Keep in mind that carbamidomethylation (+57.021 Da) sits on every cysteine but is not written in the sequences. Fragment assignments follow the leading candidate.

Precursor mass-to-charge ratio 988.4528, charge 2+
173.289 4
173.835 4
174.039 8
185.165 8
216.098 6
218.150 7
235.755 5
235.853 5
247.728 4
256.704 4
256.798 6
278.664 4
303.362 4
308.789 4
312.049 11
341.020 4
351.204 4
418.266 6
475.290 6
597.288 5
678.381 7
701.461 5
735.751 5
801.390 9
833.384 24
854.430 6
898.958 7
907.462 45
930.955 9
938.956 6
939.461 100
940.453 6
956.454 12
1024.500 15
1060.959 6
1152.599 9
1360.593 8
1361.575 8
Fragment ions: -
What it could be: not identified
Neutral mass: 1974.891 Da

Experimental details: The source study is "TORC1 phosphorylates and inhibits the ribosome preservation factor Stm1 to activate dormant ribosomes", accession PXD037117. Organisms in this study: Saccharomyces cerevisiae and Homo sapiens. Sample details: extract: phosphopeptides (Fe(III)-IMAC enrichment). Data acquired on Orbitrap Fusion Lumos.